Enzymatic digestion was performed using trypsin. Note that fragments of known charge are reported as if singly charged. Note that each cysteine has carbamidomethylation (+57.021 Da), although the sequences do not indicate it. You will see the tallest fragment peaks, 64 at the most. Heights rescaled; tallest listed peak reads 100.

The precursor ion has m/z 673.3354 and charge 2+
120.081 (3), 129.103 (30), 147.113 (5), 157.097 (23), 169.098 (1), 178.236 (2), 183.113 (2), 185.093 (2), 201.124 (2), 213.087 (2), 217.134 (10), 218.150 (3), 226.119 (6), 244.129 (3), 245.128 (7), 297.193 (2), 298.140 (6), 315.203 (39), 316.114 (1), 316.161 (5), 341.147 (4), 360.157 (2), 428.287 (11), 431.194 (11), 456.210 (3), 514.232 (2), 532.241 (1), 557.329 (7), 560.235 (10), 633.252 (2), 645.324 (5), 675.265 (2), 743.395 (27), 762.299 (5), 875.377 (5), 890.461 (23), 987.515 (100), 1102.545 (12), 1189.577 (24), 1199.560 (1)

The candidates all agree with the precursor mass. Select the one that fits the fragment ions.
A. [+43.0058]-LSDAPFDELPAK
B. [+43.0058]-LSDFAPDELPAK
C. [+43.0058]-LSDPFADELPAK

Chosen: C ([+43.0058]-LSDPFADELPAK).

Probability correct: 85%
Peak annotations: imm(F) (120.081), a1 (129.103), y1 (147.113), b1 (157.097), internal PA (169.098), internal DP-28 (185.093), y2-17 (201.124), internal DP (213.087), internal PF-28 (217.134), y2 (218.150), b2-18 (226.119), b2 (244.129), internal PF (245.128), y3-18 (297.193), y3 (315.203), internal ADE (316.114), b3-18 (341.147), internal DPF (360.157), y4 (428.287), internal DPFA (431.194), b4 (456.210), y5 (557.329), internal PFADE (560.235), y7 (743.395), y8 (890.461), y9 (987.515), y10 (1102.545), y11 (1189.577), b11 (1199.560)